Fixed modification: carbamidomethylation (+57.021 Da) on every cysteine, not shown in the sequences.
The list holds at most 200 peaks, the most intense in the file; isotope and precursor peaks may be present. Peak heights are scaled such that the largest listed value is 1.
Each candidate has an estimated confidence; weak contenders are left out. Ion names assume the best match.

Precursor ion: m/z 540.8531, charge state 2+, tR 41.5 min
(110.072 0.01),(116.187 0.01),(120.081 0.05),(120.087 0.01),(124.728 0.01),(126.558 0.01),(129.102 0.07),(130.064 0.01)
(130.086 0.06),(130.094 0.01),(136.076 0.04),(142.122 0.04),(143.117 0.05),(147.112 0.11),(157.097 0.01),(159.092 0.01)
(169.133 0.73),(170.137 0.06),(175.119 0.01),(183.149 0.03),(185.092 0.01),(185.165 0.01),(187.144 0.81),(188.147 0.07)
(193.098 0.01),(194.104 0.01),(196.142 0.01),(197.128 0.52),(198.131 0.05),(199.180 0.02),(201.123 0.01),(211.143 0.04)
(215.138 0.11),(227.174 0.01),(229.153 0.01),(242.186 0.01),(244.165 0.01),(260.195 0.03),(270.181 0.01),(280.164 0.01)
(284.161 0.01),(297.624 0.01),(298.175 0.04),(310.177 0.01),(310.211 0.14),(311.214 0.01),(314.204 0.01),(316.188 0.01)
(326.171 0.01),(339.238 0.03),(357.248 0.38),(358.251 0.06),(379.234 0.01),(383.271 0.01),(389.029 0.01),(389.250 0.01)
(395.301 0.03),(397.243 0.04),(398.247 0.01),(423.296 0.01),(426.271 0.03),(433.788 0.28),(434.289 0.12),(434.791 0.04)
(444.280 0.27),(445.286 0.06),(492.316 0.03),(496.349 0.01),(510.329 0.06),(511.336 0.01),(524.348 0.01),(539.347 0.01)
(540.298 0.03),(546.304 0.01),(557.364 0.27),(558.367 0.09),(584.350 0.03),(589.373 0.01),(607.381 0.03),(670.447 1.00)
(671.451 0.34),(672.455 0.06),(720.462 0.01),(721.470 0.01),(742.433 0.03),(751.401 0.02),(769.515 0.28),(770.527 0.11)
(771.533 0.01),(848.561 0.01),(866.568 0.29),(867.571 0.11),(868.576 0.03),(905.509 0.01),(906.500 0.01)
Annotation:
147.112 → y1 +K
260.195 → y2 +L
357.248 → y3 +P
444.280 → y4 +S
557.364 → y5 +I
670.447 → y6 +I
769.515 → y7 +V
866.568 → y8 +P
433.788 → y8(2+)
215.138 → b2 +TI
524.348 → b5 +PVI
129.102 → y1-H2O
130.086 → y1-NH3
242.186 → y2-H2O
339.238 → y3-H2O
426.271 → y4-H2O
270.181 → y5-H2O(2+)
848.561 → y8-H2O
197.128 → b2-H2O
187.144 → a2
496.349 → a5
157.097 → int SP-CO
183.149 → int IP-CO
185.092 → int SP
199.180 → int II-CO
201.123 → int IS
211.143 → int IP
227.174 → int II
280.164 → int ISP-H2O
298.175 → int ISP
310.211 → int IPV
314.204 → int IIS
423.296 → int IPVI
510.329 → int PVIIS
607.381 → int PVIISP
188.147 → a2 M+1
198.131 → b2-H2O M+1
311.214 → int IPV M+1
358.251 → y3 M+1
434.289 → y8(2+) M+1
434.791 → y8(2+) M+2
445.286 → y4 M+1
511.336 → int PVIIS M+1
558.367 → y5 M+1
671.451 → y6 M+1
672.455 → y6 M+2
867.571 → y8 M+1
868.576 → y8 M+2
Likeliest peptide: TIPVIISPLK
Estimated confidence: 0.99
Chemical formula: C52H93N11O13; Error: -3.5 ppm; Intensity explained: 80%; From protein: Interleukin-1 receptor type 2 (IL1R2, P27930); Position in protein: 235-244; Protein's organism: Homo sapiens; Measured neutral mass: 1079.692 Da

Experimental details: The specimen is from Homo sapiens. MS/MS fragmentation: HCD.